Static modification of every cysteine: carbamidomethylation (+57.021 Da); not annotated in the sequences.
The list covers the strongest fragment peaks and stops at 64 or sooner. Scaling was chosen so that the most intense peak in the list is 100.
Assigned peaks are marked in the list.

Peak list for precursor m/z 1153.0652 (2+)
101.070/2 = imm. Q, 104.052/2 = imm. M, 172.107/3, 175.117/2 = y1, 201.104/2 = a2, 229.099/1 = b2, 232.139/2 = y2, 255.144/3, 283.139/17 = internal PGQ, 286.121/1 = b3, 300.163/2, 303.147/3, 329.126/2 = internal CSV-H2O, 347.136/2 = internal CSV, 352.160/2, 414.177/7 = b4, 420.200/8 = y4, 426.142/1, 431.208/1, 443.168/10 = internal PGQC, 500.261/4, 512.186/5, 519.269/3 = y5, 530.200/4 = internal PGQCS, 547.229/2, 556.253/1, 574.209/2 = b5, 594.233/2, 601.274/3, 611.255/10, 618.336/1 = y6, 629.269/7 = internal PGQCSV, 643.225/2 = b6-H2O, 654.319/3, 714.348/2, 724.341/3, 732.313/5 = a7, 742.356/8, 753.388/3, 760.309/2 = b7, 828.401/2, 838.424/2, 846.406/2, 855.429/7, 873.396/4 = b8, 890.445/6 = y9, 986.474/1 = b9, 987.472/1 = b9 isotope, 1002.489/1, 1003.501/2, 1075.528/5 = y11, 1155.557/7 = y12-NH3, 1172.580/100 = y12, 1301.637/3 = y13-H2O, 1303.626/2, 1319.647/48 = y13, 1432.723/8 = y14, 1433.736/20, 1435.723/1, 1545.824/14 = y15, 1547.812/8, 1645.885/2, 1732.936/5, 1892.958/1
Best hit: MPGQCSVLLFPGQGSQVVGMGR
Confidence: secure, 99%
Formula: C98H161N29O29S3 | Calculated monoisotopic mass: 2304.1177 Da | Precursor mass error: -0.8 ppm

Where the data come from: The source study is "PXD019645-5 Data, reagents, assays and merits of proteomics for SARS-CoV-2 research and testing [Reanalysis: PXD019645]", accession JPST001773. The enzyme used for digestion was trypsin. The instrument was Orbitrap Fusion Lumos.